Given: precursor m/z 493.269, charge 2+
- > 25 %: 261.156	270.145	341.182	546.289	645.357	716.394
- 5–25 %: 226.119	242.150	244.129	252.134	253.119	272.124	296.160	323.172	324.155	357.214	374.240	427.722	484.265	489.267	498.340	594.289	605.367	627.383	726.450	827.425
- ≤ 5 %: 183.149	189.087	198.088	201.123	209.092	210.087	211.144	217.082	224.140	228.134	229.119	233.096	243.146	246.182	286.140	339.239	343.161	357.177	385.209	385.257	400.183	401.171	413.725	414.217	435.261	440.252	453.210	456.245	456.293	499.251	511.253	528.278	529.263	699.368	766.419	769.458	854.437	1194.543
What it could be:
* (+27.99)-LQAVGDLNK (85%)
Formula: C42H72N12O15; Theoretical neutral mass: 984.5240 Da; Share of listed intensity explained: 81%; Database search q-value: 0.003; Precursor neutral mass: 984.523 Da; Order not shown by the fragments: L1-Q2, N8-K9
Peak assignments:
201.123  internal DL-28
228.134  internal LN
229.119  internal DL
242.150  a2
243.146  y2-18
244.129  y2-17
252.134  b2-18
253.119  b2-17
261.156  y2
270.145  b2
272.124  internal VGD
286.140  internal GDL
324.155  b3-17
341.182  b3
343.161  internal DLN
357.214  y3-17
374.240  y3
385.209  internal VGDL
400.183  internal GDLN
413.725  y8-18^2
414.217  y8-17^2
440.252  b4
484.265  parent-18^2
489.267  y4
528.278  y5-18
529.263  y5-17
546.289  y5
594.289  b6-18
645.357  y6
699.368  y7-17
716.394  y7
827.425  y8-17

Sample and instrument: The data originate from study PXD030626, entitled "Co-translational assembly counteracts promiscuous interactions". The analysed material came from Saccharomyces cerevisiae. Sample conditions: material: affinity pull-down eluate. The proteins underwent trypsin digestion. The peptides were measured on Orbitrap Fusion Lumos. Fragment peaks have been charge-reduced to 1+ wherever their charge could be determined.